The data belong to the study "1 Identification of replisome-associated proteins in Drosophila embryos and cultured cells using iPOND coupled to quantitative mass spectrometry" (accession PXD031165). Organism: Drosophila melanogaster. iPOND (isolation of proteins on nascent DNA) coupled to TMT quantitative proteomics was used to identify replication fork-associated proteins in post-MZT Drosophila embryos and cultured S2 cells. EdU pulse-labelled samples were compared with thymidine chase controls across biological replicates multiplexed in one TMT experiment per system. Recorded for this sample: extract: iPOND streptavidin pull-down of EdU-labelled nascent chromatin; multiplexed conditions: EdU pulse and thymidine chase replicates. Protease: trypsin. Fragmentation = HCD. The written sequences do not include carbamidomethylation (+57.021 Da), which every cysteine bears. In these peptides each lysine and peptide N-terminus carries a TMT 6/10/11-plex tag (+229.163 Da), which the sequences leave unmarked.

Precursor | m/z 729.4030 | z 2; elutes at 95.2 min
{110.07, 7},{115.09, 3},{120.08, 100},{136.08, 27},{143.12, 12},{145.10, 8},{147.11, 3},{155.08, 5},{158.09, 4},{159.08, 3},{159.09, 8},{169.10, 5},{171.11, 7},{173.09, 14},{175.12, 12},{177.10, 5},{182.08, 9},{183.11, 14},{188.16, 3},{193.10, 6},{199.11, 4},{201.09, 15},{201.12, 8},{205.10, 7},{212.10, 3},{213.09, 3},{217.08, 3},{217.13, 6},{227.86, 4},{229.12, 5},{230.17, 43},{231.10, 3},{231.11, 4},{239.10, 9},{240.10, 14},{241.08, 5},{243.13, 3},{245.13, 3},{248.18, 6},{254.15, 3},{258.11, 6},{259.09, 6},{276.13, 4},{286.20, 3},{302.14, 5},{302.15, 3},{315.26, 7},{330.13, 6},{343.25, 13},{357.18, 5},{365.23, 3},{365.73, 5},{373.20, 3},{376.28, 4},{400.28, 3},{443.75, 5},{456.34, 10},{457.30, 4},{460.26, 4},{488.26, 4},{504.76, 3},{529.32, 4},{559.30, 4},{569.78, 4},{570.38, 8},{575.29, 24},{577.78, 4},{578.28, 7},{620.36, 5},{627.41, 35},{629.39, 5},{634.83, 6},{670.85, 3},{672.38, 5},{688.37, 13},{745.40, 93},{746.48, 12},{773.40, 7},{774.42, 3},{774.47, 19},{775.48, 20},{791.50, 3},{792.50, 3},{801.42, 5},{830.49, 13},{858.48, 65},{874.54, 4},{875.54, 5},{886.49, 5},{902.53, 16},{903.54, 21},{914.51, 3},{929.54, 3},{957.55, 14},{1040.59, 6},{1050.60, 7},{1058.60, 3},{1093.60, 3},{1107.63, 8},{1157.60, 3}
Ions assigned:
182.08	y1 +Y
239.10	y2 +G
343.25	b1 +I
456.34	b2 +L
570.38	b3 +N
627.41	b4 +G
774.47	b5 +F
902.53	b6 +Q
315.26	a1
746.48	a5
874.54	a6
120.08	imm. F
136.08	imm. Y
230.17	whole tag
875.54	a6 isotope
Proposed peptide: ILNGFQFGIGY (99%)
Mods: only the fixed ones
Matched intensity: 32%
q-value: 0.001
Organism: Drosophila melanogaster
Residues whose order the peaks leave open: F7-I9